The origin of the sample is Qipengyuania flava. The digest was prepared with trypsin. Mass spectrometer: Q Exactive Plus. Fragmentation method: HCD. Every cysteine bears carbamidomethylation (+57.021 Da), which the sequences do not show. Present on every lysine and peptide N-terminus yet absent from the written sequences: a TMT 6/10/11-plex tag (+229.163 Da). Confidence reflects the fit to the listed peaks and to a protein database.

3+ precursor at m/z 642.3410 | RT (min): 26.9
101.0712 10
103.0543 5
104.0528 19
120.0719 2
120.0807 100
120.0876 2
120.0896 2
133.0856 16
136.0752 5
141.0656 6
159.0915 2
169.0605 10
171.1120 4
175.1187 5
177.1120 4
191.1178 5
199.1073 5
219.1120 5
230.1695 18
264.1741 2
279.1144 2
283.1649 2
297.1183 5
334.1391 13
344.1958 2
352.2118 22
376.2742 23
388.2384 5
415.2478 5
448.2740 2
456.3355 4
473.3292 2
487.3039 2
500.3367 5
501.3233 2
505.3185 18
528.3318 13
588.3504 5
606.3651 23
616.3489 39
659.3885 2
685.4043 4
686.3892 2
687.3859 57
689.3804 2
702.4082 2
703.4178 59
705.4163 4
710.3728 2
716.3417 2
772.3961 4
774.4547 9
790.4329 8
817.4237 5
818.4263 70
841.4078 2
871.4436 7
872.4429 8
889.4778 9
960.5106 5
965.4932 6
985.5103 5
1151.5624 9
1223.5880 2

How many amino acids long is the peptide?
The peptide is 14 residues long.

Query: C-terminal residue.
Lysine, symbol K.

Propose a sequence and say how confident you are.
ASLDAMFADAPTEK, very high, 99%

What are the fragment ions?
immonium M = 104.0528; immonium F = 120.0807; internal-PT-CO = 171.1120; internal-FA-CO = 191.1178; internal-PT = 199.1073; internal-FA = 219.1120; whole tag = 230.1695; internal-MF = 279.1144; internal-FAD = 334.1391; y4++ = 352.2118; y1 = 376.2742; b2 = 388.2384; a3 = 473.3292; y2-H2O = 487.3039; b3 = 501.3233; y2 = 505.3185; y3-H2O = 588.3504; y3 = 606.3651; b4 = 616.3489; a5 = 659.3885; y4-H2O = 685.4043; y4-NH3 = 686.3892; b5 = 687.3859; y4 = 703.4178; y5 = 774.4547; a6 = 790.4329; b6 = 818.4263; y6 = 889.4778; y7 = 960.5106; b7 = 965.4932; b9 = 1151.5624

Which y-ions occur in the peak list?
y1, y2, y3, y4, y5, y6 and y7.

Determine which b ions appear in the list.
b2, b3, b4, b5, b6, b7 and b9.

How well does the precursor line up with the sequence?
Since the calculated m/z is 642.3412, the error works out to -0.3 ppm.

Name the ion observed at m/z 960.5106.
Identity of m/z 960.5106: y7 - the last 7 residues (ADAPTEK), charge 1+.